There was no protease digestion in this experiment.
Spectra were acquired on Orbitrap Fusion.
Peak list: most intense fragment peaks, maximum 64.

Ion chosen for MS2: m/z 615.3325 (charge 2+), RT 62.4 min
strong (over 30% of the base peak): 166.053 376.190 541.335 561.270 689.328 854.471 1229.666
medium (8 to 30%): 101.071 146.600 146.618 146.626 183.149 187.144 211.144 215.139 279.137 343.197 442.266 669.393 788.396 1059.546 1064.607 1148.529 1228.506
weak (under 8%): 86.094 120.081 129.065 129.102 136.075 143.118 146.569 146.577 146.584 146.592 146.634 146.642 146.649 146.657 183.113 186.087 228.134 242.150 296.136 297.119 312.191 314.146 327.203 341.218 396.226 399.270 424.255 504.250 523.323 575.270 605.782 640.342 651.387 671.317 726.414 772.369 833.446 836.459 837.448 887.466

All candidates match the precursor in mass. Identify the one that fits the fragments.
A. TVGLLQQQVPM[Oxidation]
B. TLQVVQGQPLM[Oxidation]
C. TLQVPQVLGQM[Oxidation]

Choose B, TLQVVQGQPLM[Oxidation].

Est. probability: 0.99
Marked peaks:
86.094  immonium L/I
101.071  immonium Q
166.053  y1
183.149  internal-PL-CO
186.087  internal-QG
187.144  a2
211.144  internal-PL
215.139  b2
228.134  internal-QV
242.150  internal-LQ
279.137  y2
312.191  y3-CH4SO
314.146  internal-QGQ
327.203  internal-QVV
341.218  internal-LQV
343.197  b3
376.190  y3
396.226  internal-GQPL
424.255  b4-H2O
442.266  b4
504.250  y4
523.323  b5-H2O
541.335  b5
561.270  y5
651.387  b6-H2O
669.393  b6
689.328  y6
726.414  b7
788.396  y7
836.459  b8-H2O
837.448  b8-NH3
854.471  b8
887.466  y8
1064.607  b10